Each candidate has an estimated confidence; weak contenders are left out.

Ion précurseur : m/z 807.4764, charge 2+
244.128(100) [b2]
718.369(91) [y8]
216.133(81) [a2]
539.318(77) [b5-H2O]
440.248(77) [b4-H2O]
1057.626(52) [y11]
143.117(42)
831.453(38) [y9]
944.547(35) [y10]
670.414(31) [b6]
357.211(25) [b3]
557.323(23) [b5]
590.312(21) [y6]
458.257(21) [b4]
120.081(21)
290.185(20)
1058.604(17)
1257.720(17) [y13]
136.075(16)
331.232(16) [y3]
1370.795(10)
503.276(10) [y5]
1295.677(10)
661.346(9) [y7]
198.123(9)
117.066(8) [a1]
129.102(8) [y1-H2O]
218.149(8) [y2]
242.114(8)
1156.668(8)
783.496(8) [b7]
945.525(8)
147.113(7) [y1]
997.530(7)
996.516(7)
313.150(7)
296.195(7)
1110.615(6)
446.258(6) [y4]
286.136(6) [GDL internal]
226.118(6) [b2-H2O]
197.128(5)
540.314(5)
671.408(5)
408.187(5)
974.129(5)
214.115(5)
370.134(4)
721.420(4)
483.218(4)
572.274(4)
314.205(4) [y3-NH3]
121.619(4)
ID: [Carbamidomethyl]-SVLTVIILGASGDLAK
ID confidence: likely
Other possibilities: none close
Precursor neutral mass: 1612.938 Da

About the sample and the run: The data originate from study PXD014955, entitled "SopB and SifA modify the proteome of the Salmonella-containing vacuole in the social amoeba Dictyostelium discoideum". Species listed for the study: Dictyostelium discoideum and Salmonella enterica subsp. enterica serovar Typhimurium str. 14028S. Recorded for this sample: fraction: gel slice 5. The proteins were cleaved with trypsin. Tandem mass spectra were obtained on Q Exactive by means of HCD fragmentation.